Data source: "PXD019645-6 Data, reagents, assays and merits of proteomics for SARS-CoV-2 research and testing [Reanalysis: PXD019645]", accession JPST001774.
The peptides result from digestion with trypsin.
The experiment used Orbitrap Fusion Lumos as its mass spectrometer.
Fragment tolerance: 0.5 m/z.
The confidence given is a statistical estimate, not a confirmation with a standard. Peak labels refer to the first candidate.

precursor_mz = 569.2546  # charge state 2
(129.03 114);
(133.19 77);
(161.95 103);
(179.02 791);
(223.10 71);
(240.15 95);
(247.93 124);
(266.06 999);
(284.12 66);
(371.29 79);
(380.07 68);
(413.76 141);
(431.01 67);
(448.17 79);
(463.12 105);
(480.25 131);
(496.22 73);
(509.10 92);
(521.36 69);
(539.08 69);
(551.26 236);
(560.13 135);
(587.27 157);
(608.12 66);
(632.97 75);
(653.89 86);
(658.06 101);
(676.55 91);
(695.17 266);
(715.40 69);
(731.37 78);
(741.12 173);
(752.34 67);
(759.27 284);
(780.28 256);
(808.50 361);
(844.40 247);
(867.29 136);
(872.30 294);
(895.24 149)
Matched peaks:
- 266.06: y2
- 179.02: y1
- 872.30: b8
- 759.27: b7
- 844.40: a8
- 551.26: y5
- 587.27: b5
- 560.13: precursor-H2O++
- 480.25: y4
- 463.12: y4-NH3
- 731.37: a7
- 496.22: y9++
Putative peptide: M(+15.99)RPGEATLSC(+57.02)
Assignment confidence: 98%
Lower-ranked matches: n/a
Mods: oxidation on M1 and carbamidomethylation on C10
Formula: C44H76N14O17S2
Theoretical neutral mass: 1136.4954 Da
Intensity explained: 52%
Order taken from the database: R2-E5